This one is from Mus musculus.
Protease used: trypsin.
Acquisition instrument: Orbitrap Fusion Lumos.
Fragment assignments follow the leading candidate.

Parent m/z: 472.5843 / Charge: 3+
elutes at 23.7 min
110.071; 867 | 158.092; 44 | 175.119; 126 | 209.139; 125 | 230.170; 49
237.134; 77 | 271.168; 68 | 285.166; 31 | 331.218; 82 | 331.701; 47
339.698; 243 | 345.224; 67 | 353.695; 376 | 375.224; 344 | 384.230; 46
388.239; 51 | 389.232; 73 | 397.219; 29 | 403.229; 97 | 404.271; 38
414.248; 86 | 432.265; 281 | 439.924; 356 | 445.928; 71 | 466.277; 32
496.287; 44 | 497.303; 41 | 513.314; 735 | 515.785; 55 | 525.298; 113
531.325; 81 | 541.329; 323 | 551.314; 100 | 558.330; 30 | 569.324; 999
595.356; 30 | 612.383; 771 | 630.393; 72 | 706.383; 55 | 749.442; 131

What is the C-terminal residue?
It is arginine (R).

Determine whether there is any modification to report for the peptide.
Yes. The peptide carries the following: a TMT 6/10/11-plex tag on the N-terminus and phosphorylation on S7.

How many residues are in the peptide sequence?
Residues: 10.

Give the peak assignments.
175.119 -> y1+; 345.224 -> y3+; 331.218 -> b1+; 432.265 -> b2+; 569.324 -> b3+; 285.166 -> b3++; 706.383 -> b4+; 353.695 -> b4++; 403.229 -> b5++; 158.092 -> y1-NH3+; 513.314 -> y5-H3PO4+; 612.383 -> y6-H3PO4+; 749.442 -> y7-H3PO4+; 375.224 -> y7-H3PO4++; 551.314 -> b3-H2O+; 515.785 -> b8-H3PO4++; 404.271 -> a2+; 541.329 -> a3+; 439.924 -> p-H3PO4+++; 209.139 -> HV-CO internal; 237.134 -> HV internal; 110.071 -> imm(H); 230.170 -> tag ion

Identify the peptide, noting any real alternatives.
(+229.16)-TTHHVVS(+79.97)GLR, secure

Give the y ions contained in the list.
y1 and y3.

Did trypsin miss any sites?
No missed cleavages.

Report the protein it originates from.
Titin (Ttn, A2ASS6), residues 28218 to 28227.